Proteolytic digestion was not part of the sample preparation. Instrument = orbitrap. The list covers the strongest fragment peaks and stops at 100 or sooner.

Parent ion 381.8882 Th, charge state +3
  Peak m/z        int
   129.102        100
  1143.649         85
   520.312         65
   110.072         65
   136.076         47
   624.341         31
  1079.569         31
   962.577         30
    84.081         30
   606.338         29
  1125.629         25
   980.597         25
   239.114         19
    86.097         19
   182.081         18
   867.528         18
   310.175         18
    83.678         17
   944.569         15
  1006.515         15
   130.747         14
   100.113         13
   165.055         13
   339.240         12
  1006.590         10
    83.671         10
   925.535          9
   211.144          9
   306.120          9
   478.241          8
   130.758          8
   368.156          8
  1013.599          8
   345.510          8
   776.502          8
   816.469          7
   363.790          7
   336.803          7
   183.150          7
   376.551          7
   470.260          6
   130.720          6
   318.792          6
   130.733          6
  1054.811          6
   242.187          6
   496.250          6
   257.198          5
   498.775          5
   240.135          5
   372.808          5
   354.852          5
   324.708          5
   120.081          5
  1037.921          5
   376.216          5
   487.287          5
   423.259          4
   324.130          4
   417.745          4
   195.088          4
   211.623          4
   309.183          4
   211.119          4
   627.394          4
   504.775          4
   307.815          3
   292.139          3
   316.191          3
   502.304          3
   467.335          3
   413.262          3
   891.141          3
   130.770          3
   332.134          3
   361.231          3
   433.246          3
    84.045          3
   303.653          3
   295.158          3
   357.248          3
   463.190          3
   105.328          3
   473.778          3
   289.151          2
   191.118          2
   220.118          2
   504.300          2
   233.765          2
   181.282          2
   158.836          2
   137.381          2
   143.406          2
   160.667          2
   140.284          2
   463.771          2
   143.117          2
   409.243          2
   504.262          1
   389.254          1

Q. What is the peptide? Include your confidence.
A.
- HTEKKPLKY, probability 0.99

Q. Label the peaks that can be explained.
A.
m/z 84.045: imm(E-H2O)
m/z 84.081: imm(K-NH3)
m/z 86.097: imm(L/I)
m/z 110.072: imm(H)
m/z 136.076: imm(Y)
m/z 182.081: y1
m/z 211.119: a2
m/z 239.114: b2
m/z 310.175: y2
m/z 316.191: y5-NH3++
m/z 324.708: y5++
m/z 339.240: internal KPL
m/z 368.156: b3
m/z 376.216: precursor-NH3+++
m/z 417.745: b7++
m/z 423.259: y3
m/z 467.335: internal KKPL
m/z 478.241: b4-H2O
m/z 487.287: internal TEKK
m/z 496.250: b4
m/z 502.304: y4-H2O
m/z 520.312: y4
m/z 606.338: b5-H2O
m/z 624.341: b5
m/z 776.502: y6
m/z 816.469: b7-H2O
m/z 944.569: b8-H2O
m/z 962.577: b8
m/z 1006.590: y8
m/z 1143.649: precursor